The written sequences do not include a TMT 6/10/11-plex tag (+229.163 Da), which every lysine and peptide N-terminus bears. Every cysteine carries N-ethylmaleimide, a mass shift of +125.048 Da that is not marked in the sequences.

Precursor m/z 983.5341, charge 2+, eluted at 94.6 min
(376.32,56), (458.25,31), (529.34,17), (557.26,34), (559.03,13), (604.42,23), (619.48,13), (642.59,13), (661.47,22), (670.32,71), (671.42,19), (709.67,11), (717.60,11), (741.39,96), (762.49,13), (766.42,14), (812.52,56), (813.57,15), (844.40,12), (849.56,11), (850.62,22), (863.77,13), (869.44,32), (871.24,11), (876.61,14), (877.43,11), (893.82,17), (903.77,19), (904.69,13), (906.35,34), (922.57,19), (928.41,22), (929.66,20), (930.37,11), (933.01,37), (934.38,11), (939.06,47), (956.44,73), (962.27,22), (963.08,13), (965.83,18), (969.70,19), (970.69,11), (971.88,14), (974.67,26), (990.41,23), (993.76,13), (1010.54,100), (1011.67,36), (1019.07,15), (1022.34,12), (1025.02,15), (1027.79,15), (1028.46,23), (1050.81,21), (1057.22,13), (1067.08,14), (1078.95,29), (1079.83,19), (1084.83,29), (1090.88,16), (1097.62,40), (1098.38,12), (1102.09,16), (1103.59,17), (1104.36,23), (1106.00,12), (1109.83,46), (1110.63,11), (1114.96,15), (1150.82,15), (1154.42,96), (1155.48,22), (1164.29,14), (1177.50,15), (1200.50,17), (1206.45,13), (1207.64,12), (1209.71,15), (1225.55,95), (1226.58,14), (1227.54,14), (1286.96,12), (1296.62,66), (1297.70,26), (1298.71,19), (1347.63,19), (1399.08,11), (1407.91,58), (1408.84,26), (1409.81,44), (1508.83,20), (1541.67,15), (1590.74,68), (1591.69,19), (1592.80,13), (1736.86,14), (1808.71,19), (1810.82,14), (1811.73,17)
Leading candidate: CVLAAGSPFFQDK [almost certain]
Elemental formula: C85[13C]8H142N18[15N]2O24S; Calculated monoisotopic mass: 1965.0436 Da; Intensity explained: 49%; Precursor neutral mass: 1965.054 Da
Ions assigned: 376.32 (y1) | 458.25 (b1) | 529.34 (a2) | 557.26 (b2) | 670.32 (b3) | 671.42 (b3 isotope) | 741.39 (b4) | 766.42 (y4) | 812.52 (b5) | 813.57 (b5 isotope) | 869.44 (b6) | 956.44 (b7) | 974.67 (precursor-H2O++) | 1010.54 (y6) | 1011.67 (y6 isotope) | 1097.62 (y7) | 1154.42 (y8) | 1155.48 (y8 isotope) | 1200.50 (b9) | 1225.55 (y9) | 1226.58 (y9 isotope) | 1296.62 (y10) | 1297.70 (y10 isotope) | 1347.63 (b10) | 1409.81 (y11) | 1508.83 (y12) | 1590.74 (b12) | 1591.69 (b12 isotope)

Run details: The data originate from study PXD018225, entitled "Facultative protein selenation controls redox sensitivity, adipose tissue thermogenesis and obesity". Sample organism: Mus musculus. enzyme=trypsin. Tandem mass spectra were obtained on LTQ Orbitrap Velos by means of CID fragmentation. Fragment masses are of low resolution, good to about 0.5 m/z.